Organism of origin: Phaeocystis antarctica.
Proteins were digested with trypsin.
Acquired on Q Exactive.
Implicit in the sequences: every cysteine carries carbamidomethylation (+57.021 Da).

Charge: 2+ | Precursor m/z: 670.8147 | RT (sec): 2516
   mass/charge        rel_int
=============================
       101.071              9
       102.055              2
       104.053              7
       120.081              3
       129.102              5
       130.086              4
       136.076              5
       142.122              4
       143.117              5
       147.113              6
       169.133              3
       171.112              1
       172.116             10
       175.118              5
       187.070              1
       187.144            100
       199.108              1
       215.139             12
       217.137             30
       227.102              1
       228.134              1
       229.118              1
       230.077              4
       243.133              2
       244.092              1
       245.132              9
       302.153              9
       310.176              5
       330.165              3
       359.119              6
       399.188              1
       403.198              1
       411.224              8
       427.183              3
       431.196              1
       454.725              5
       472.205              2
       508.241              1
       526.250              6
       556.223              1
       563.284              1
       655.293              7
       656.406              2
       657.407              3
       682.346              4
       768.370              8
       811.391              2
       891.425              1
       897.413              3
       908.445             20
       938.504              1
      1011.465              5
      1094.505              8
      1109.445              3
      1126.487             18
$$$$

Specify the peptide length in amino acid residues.
Length: 11 residues.

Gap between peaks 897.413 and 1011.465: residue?
The gap amounts to 114.052; the matching residue is asparagine (N) at residue mass 114.043.

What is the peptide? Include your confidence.
TIDNELEDTYK 0.99

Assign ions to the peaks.
m/z 147.113: y1
m/z 310.176: y2
m/z 411.224: y3
m/z 526.250: y4
m/z 655.293: y5
m/z 768.370: y6
m/z 897.413: y7
m/z 1011.465: y8
m/z 1126.487: y9
m/z 215.139: b2
m/z 330.165: b3
m/z 129.102: y1-H2O
m/z 130.086: y1-NH3
m/z 508.241: y4-H2O
m/z 427.183: b4-NH3
m/z 556.223: b5-NH3
m/z 187.144: a2
m/z 229.118: internal ID
m/z 230.077: internal DN
m/z 243.133: internal EL
m/z 244.092: internal NE
m/z 359.119: internal DNE
m/z 472.205: internal IDNE
m/z 102.055: Imm-E
m/z 136.076: Imm-Y

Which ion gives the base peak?
m/z 187.144 represents a2, namely the first 2 residues (TI), charge 1+, minus CO.

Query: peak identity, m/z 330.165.
The peak at m/z 330.165 belongs to b3, i.e. the first 3 residues (TID), charge 1+.

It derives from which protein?
C2 domain-containing protein (PANT1444_LOCUS6956, A0A7S0HGU0), residues 966 to 976; number of other genes with the same peptide: 1.